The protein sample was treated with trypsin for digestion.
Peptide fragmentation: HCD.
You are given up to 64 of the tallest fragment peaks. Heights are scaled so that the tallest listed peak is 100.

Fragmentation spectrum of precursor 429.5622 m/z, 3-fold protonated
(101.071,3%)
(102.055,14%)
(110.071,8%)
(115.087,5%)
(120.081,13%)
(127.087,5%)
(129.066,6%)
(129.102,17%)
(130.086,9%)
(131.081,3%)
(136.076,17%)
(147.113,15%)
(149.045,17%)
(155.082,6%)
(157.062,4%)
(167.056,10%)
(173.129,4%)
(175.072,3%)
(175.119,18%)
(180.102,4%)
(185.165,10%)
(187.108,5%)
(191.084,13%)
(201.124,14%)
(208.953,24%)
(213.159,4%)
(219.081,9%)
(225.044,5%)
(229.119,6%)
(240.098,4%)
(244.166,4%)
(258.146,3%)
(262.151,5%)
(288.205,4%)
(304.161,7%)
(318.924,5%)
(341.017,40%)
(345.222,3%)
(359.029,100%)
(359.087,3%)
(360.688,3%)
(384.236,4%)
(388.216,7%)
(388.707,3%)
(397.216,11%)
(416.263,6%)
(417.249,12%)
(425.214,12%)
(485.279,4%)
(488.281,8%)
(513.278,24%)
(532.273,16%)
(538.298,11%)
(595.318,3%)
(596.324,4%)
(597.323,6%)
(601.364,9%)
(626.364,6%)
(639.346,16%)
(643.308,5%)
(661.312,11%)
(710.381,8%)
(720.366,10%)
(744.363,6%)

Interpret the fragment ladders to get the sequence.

The precursor's neutral mass is 1285.665 Da, given m/z 429.5622 and charge 3+.

y ions read from the C-terminal end; the starting point is water plus a proton (19.018):
y1 175.119: +156.101 = R
y2 304.161: +129.042 = E
y3 417.249: +113.088 = L/I
y4 532.273: +115.024 = D
y5 661.312: +129.039 = E
Remainder from the last y ion to MH+: 625.36 = a stretch of undetermined residues

b series | from N-terminus | start H+ (1.007):
b(n) 384.236: +383.229 = a stretch of undetermined residues
b(n) 513.278: +129.042 = E
b(n) 626.364: +113.086 = L/I

The steps fix [383.229]ELEDLER, where a mass stands for residues that they leave open. Any L could be I.

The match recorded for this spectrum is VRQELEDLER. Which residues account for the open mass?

- VRQ: calculated 383.228, observed 383.229
The whole peptide comes to 1285.663 Da, against 1285.665 measured.

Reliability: 99%
Annotation: 101.071 is imm Q | 102.055 is imm E | 120.081 is b2-NH3^2 | 175.119 is y1 | 304.161 is y2 | 384.236 is b3 | 417.249 is y3 | 485.279 is a4 | 513.278 is b4 | 532.273 is y4 | 626.364 is b5 | 643.308 is y5-H2O | 661.312 is y5